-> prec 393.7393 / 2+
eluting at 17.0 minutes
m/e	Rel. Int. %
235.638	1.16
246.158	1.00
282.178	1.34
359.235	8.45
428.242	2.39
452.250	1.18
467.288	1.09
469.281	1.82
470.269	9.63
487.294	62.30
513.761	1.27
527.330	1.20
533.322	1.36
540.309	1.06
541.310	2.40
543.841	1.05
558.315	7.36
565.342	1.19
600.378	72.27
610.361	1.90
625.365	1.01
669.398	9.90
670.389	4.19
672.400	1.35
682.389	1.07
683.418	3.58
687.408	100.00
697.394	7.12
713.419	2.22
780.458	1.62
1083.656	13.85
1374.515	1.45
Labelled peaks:
235.638  y4-NH3^2
246.158  y2
282.178  b3-H2O
359.235  y3
428.242  b4
469.281  y4-H2O
470.269  y4-NH3
487.294  y4
600.378  y5
669.398  y6-H2O
670.389  y6-NH3
687.408  y6
Potential peptides:
1. VSIQLAR: 99%
Modifications: none
Calculated monoisotopic mass: 785.4759 Da
Bond coverage: 5 of 6
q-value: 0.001
Protein: RRM domain-containing protein (PDIGIT_LOCUS10049, A0A9W4UMH0)
Position in protein: 117-123
Organism: Periconia digitata
Residues whose order the peaks leave open: A6-R7

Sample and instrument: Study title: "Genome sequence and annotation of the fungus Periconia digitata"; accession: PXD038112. The sample analysed here came from Periconia digitata. Sample details: strain: Y3 (CNCM I-4278); material: mycelium. Proteolytic enzyme: trypsin. These spectra were measured on timsTOF Pro.